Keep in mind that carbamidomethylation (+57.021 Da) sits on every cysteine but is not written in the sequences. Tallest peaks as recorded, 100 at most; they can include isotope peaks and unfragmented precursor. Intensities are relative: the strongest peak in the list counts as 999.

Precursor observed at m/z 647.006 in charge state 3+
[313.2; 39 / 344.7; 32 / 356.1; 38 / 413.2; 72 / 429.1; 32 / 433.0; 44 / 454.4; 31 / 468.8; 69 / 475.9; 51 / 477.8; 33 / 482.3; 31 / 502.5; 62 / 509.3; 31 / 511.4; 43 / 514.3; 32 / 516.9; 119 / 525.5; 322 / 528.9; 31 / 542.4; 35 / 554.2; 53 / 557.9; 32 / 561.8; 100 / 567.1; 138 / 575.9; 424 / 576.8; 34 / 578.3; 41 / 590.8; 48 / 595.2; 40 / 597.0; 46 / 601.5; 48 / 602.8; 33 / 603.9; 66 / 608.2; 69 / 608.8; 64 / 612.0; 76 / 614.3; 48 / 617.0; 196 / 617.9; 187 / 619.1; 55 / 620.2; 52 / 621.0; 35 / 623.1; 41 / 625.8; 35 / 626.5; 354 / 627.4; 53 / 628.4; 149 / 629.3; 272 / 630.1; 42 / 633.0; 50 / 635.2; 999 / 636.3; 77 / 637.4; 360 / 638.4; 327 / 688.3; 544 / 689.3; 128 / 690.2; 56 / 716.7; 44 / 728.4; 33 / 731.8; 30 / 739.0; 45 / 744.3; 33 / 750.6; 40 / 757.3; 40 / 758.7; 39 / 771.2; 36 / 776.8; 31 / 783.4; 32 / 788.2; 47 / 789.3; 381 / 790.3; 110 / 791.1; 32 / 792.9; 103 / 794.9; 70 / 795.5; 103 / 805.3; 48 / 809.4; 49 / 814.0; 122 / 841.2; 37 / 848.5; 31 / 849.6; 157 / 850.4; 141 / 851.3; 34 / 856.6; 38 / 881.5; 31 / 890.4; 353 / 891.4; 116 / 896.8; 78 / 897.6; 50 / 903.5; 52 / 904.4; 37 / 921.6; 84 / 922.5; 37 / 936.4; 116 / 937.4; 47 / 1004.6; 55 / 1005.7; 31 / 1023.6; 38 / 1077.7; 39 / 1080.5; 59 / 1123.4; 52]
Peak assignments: 356.1: b3, 413.2: b4, 525.5: b10 2+, 575.9: b11 2+, 626.5: b12 2+, 688.3: y6, 689.3: y6 M+1, 789.3: y7, 790.3: y7 M+1, 890.4: y8, 891.4: y8 M+1, 936.4: b9, 937.4: b9 M+1
Possible peptides:
1. KQVGPPSLEITTPEEGEK (confidence 99%)
Bonds covered: 6 of 17; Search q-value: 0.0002; Species: Ceratopteris richardii; Residues the ladder does not order: K1-V3, P5-E9, P13-K18

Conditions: Source organism: Ceratopteris richardii. The sample: run type: fraction series; material: frond extract; extract: native extract, size exclusion chromatography. The proteins underwent trypsin digestion. The peptides were measured on Orbitrap Fusion. MS2 resolution: low (0.5 m/z tolerance).